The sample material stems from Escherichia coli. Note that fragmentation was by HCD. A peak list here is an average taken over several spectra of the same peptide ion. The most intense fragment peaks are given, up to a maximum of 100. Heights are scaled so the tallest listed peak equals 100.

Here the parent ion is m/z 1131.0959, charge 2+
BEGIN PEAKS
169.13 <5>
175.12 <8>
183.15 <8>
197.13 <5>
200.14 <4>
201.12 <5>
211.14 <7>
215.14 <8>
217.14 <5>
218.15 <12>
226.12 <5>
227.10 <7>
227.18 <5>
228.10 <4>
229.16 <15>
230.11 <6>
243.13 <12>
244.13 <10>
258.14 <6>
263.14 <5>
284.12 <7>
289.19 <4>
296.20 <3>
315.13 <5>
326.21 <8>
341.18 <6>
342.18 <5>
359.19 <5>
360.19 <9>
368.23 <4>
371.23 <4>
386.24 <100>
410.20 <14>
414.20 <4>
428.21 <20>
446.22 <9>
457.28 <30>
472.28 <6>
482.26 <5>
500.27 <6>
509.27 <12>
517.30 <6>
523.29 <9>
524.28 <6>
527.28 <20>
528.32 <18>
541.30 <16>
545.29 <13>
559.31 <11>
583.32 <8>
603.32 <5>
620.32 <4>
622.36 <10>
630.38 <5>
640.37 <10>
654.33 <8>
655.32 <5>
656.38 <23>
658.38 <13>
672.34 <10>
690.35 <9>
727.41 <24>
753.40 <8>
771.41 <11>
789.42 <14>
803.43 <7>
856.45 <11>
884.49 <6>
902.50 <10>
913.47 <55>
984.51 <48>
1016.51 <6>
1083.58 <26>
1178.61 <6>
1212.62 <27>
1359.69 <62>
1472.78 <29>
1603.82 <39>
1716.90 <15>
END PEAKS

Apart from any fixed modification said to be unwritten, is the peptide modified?
Modifications to report: none.

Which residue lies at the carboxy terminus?
Lysine (K)

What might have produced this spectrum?
VSTGSLIMIFEVAGEAGAAAPAAK
Conf.: 0.98

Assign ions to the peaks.
y4	386.24
y15	1359.69
y11	913.47
y12	984.51
y17	1603.82
y5	457.28
y16	1472.78
y14	1212.62
y13	1083.58
y9	727.41
y8	656.38
b6-H2O	527.28
y6	528.32
y18	1716.90
b8	789.42
b6	545.29
b7	658.38
y2	218.15
y10	856.45
b8-H2O	771.41
b7-H2O	640.37
b9	902.50
a6	517.30
b11	1178.61
internal-GSL	258.14
b9-H2O	884.49
internal-GEAG	315.13
y2-NH3	201.12
internal-LI	227.18
a7	630.38
internal-TGSL	359.19
y3	289.19
b5-H2O	414.20
y2-H2O	200.14
y4-H2O	368.23
internal-GSLI	371.23

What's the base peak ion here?
The ion observed at m/z 386.24 is y4. It represents the last 4 residues (PAAK), charge 1+.

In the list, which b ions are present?
b6, b7, b8, b9 and b11.